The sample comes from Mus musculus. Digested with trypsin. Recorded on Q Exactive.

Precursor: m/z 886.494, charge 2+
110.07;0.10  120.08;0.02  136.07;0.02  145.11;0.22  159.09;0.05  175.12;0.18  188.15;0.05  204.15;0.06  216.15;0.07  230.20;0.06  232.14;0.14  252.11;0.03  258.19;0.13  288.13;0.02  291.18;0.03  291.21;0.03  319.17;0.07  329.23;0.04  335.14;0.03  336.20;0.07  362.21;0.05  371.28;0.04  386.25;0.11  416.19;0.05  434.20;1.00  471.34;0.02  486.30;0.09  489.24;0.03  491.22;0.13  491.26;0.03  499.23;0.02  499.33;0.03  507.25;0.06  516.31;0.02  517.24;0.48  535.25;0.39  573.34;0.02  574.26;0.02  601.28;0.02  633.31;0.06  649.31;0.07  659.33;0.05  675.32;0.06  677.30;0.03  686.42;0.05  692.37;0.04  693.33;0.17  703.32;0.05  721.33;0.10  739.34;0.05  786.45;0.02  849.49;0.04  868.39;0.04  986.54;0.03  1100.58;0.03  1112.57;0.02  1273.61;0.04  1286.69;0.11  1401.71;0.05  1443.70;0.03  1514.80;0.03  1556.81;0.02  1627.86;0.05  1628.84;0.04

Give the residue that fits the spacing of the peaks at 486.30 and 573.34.
Gap of 87.04 observed, consistent with residue mass 87.03 for serine (S).

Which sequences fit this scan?
(+144.10)-LIN(+0.98)SVNHYGLLIDR [very high]

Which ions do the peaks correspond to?
H immonium = 110.07, Y immonium = 136.07, intact tag = 145.11, y1 = 175.12, a1 = 230.20, b1 = 258.19, b2 = 371.28, b3 = 486.30, y4 = 516.31, b4 = 573.34, y6 = 686.42, b6 = 786.45, y7 = 849.49, y8 = 986.54, y9 = 1100.58, y11 = 1286.69, y12 = 1401.71, y13 = 1514.80